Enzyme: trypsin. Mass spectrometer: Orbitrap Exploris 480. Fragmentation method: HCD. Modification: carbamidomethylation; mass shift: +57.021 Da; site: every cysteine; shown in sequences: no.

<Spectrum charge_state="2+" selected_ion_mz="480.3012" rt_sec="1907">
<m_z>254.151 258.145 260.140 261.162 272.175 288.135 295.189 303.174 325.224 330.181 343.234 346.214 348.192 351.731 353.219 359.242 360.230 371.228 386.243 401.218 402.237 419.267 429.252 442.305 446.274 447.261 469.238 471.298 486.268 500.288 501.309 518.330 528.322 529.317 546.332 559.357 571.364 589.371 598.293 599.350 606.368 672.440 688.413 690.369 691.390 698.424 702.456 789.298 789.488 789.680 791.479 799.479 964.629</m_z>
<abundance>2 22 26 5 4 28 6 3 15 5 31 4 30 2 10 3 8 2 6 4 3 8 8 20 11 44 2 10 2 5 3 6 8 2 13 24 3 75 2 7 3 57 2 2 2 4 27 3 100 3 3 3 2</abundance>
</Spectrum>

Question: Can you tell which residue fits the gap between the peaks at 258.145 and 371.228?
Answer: Gap of 113.083 observed, consistent with residue mass 113.084 for leucine or isoleucine (L/I).

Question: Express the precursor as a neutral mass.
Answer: Multiplying (m/z − 1.00728) by 2 gives a neutral mass of 958.588 Da.

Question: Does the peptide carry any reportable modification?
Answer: No modifications to list.

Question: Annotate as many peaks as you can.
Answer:
258.145: b3
261.162: internal LF
295.189: y5(2+)
325.224: y3-H2O
330.181: internal SLF-H2O
343.234: y3
346.214: internal FVV
348.192: internal SLF
351.731: y6(2+)
353.219: b4-H2O
360.230: internal LFV
371.228: b4
386.243: y7-H2O(2+)
442.305: y4
447.261: internal SLFV
471.298: parent-H2O(2+)
500.288: b5-H2O
589.371: y5
599.350: b6-H2O
698.424: b7-H2O
702.456: y6
789.488: y7

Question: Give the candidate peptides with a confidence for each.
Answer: GLSLFVVPK, 99%
Further peaks fit a co-eluting peptide: TWLISALR (2+), giving b2 288.135, y3 359.242, b3 401.218, y4 446.274, y5 559.357, y6 672.440